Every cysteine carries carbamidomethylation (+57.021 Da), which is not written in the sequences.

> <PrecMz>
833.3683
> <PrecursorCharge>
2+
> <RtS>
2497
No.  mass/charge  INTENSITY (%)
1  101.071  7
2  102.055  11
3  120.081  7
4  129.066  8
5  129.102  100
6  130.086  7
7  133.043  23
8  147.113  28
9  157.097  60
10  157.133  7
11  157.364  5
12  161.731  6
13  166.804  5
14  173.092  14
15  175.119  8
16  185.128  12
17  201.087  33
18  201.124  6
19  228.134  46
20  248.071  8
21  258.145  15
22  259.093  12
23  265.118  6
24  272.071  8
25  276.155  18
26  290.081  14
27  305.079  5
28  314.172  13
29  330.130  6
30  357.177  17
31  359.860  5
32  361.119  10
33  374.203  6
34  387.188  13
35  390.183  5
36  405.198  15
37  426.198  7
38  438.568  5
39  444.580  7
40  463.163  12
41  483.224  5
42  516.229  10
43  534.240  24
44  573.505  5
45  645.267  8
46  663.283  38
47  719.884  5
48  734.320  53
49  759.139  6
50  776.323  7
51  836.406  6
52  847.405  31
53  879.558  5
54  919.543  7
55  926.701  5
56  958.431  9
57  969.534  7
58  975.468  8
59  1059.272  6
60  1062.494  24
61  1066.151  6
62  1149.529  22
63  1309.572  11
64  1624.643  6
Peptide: [Carbamyl]-IAECSSQLAEEEEK
Estimated confidence: 99%
Mods: carbamylation on the N-terminus
Molecular formula: C66H108N18O30S
Monoisotopic mass: 1664.7199 Da
Bonds covered: 13 of 13
Taxon: Homo sapiens
Observed mass: 1664.722 Da
Residues the ladder does not order: none
Fragment annotation: imm(Q) = 101.071 | imm(E) = 102.055 | a1 = 129.102 | y1-17 = 130.086 | imm(C(cam)) = 133.043 | y1 = 147.113 | b1 = 157.097 | internal-LA-28 = 157.133 | internal-AE-28 = 173.092 | internal-LA = 185.128 | internal-AE = 201.087 | b2 = 228.134 | internal-CS = 248.071 | y2-18 = 258.145 | internal-EE = 259.093 | internal-EC-18 = 272.071 | y2 = 276.155 | internal-EC = 290.081 | internal-LAE = 314.172 | internal-AEE = 330.130 | b3 = 357.177 | internal-AEC = 361.119 | y3-18 = 387.188 | y3 = 405.198 | internal-CSSQ = 463.163 | y4-18 = 516.229 | y4 = 534.240 | y5-18 = 645.267 | y5 = 663.283 | y6 = 734.320 | y7 = 847.405 | y8-17 = 958.431 | y8 = 975.468 | y9 = 1062.494 | y10 = 1149.529

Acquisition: Taxonomy: Homo sapiens. The sample: clinical group: histologically normal; time: adult; material: adrenal gland; extract: basic reversed-phase peptide fractionation; method: basic reversed-phase fractionation, LTQ Orbitrap Velos; fraction: 25. The sample was digested using trypsin. The fragments were produced by HCD.